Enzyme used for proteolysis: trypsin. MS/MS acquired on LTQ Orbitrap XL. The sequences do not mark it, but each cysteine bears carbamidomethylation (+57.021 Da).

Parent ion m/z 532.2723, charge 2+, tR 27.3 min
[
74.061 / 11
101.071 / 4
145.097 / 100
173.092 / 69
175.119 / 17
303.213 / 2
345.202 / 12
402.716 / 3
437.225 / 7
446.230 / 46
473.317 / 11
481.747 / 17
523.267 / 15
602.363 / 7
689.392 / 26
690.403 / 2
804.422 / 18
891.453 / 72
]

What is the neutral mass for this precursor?
Neutral mass: 1062.530 Da; formula: (m/z − 1.00728) × 2.

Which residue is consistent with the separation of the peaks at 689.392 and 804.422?
Taking the difference yields 115.030, in agreement with aspartate (D), residue mass 115.027.

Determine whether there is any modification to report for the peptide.
None to report.

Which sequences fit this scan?
TASDSEAVKR (near certain)

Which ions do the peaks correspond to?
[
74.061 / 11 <a1>
101.071 / 4 <unknown>
145.097 / 100 <a2>
173.092 / 69 <b2>
175.119 / 17 <y1>
303.213 / 2 <y2>
345.202 / 12 <y6^2+>
402.716 / 3 <y7^2+>
437.225 / 7 <y8-H2O^2+>
446.230 / 46 <y8^2+>
473.317 / 11 <y4>
481.747 / 17 <y9^2+>
523.267 / 15 <prec-H2O^2+>
602.363 / 7 <y5>
689.392 / 26 <y6>
690.403 / 2 <unknown>
804.422 / 18 <y7>
891.453 / 72 <y8>
]

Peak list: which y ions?
y1, y2, y4, y5, y6, y7, y8 and y9.

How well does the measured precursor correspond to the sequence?
-0.5 ppm, based on a calculated m/z of 532.2726.

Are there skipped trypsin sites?
Count: 1. Location: after K9.

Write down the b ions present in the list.
b2.